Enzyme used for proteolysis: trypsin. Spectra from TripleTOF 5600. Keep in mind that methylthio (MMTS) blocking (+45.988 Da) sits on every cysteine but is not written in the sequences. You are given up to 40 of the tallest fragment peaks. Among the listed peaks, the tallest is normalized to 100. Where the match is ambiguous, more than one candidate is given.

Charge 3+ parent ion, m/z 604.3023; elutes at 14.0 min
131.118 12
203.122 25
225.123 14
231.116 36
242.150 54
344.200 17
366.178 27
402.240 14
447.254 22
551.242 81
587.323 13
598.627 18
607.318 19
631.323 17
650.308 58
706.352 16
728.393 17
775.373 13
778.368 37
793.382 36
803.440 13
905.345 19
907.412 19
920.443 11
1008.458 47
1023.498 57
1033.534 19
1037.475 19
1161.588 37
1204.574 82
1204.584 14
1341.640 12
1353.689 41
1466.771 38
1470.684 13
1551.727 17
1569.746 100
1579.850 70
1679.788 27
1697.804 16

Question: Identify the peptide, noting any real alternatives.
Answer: LQVEHPVTEQVCQVR (high)

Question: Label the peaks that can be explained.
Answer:
225.123 → b2-NH3
242.150 → b2
366.178 → internal VEH
402.240 → y3
551.242 → y4
598.627 → p-NH3+++
607.318 → b5
650.308 → y5
778.368 → y6
803.440 → b7
907.412 → y7
1008.458 → y8
1033.534 → b9
1161.588 → b10
1204.584 → y10
1341.640 → y11
1470.684 → y12
1551.727 → y13-H2O
1569.746 → y13
1679.788 → y14-H2O
1697.804 → y14

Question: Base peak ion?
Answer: The m/z 1569.746 peak is y13, meaning the last 13 residues (VEHPVTEQVCQVR), charge 1+.